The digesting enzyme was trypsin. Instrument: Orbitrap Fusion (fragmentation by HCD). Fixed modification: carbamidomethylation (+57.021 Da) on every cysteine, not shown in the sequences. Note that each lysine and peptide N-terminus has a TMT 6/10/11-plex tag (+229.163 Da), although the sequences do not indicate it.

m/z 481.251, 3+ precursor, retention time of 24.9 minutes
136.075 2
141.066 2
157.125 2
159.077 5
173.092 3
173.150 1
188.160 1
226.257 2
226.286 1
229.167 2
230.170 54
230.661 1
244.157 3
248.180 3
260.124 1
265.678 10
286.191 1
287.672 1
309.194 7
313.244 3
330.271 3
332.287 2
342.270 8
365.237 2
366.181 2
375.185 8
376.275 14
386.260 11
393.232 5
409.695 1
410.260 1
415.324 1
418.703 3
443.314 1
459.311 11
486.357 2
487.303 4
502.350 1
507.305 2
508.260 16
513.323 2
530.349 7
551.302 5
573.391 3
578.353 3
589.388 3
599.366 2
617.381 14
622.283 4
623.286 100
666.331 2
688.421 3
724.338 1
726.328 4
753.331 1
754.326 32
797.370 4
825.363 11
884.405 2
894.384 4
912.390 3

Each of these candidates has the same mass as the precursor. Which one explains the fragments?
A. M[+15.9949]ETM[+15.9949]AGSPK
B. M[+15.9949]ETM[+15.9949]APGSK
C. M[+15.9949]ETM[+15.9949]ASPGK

C. Ion matches (b and y): 6 for A, 6 for B and 8 for C.

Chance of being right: 98%
Annotation: 376.275 is y1+, 530.349 is y3+, 265.678 is y3++, 617.381 is y4+, 309.194 is y4++, 688.421 is y5+, 754.326 is b4+, 825.363 is b5+, 513.323 is y3-NH3+, 599.366 is y4-H2O+, 894.384 is b6-H2O+, 797.370 is a5+, 230.170 is tag ion